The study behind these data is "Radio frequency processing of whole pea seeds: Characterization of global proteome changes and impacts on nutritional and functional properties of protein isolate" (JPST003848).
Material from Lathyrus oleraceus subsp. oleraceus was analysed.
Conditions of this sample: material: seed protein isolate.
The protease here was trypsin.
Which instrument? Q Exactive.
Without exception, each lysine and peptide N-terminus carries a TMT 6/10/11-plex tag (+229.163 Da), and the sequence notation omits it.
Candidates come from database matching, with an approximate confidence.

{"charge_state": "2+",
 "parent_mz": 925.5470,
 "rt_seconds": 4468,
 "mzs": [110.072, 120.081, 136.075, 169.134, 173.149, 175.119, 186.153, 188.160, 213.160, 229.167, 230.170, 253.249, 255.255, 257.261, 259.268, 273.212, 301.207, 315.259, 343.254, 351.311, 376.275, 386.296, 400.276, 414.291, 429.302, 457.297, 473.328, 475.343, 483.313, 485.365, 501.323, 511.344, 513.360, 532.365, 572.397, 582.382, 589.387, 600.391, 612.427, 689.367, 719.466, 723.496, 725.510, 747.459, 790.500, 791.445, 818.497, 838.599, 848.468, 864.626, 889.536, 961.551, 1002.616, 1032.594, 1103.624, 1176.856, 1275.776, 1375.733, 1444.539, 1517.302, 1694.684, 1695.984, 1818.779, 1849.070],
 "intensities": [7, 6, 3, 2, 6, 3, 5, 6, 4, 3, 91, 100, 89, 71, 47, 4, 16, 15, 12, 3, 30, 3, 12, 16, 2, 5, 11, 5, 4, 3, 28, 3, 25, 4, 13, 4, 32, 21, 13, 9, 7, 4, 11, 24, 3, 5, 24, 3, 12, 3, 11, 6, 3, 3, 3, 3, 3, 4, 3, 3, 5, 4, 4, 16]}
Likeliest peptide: IGTVFAALGSDGGVK - 99%
Modified residues: only the fixed ones
Chemical formula: C78[13C]8H142N18[15N]2O24
Calculated monoisotopic mass: 1849.0715 Da
Cleavages seen: 13 of 14
Organism: Pisum sativum
Residues the ladder does not order: S10-D11
Identified fragments: imm(F) (120.081) | tag ion (230.170) | a1 (315.259) | b1 (343.254) | y1 (376.275) | b2 (400.276) | a3 (473.328) | y2 (475.343) | b3-H2O (483.313) | b3 (501.323) | y3 (532.365) | a4 (572.397) | b4-H2O (582.382) | y4 (589.387) | b4 (600.391) | a5 (719.466) | b5 (747.459) | a6 (790.500) | y6 (791.445) | b6 (818.497) | y7 (848.468) | b7 (889.536) | y8 (961.551) | b8 (1002.616) | y9 (1032.594) | y10 (1103.624) | b13 (1375.733)